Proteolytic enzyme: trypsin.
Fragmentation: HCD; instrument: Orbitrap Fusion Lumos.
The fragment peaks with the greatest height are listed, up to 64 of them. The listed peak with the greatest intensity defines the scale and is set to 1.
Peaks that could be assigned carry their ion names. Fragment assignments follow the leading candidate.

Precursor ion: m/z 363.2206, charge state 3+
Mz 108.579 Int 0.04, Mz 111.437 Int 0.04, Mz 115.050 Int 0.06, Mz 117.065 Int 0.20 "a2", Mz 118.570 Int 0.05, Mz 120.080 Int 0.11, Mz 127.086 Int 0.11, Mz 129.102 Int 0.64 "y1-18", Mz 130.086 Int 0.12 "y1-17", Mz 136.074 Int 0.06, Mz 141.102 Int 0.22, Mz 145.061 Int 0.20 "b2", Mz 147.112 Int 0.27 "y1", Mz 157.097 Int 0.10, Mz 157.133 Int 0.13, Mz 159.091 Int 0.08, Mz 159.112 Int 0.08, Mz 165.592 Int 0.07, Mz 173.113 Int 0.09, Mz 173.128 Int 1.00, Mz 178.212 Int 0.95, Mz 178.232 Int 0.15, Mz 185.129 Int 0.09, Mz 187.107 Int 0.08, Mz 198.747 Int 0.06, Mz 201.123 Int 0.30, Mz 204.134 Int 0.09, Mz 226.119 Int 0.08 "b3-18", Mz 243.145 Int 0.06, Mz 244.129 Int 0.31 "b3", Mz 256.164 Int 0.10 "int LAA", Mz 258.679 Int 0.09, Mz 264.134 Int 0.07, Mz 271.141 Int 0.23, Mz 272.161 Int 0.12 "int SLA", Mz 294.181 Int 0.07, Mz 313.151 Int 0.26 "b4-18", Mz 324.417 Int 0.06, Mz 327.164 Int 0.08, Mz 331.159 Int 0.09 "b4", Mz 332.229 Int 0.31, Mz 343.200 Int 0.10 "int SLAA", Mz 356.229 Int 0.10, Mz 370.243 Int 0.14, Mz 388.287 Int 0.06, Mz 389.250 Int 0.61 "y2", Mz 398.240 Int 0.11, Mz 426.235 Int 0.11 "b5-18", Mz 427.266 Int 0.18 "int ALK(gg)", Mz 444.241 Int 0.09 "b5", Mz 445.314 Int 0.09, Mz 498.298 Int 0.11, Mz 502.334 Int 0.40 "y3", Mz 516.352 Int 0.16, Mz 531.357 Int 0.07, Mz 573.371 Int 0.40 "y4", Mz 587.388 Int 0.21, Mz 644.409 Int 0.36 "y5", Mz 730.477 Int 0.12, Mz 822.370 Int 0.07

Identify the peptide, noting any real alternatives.
SGVSLAALK(gg)K
Est. probability: 0.99

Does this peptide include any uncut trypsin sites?
No missed sites.

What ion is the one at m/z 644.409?
m/z 644.409 represents y5, namely the last 5 residues (AALKK), charge 1+.

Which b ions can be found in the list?
b2, b3, b4 and b5.

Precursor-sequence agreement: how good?
Calculation gives m/z 363.2205, hence an error of +0.2 ppm.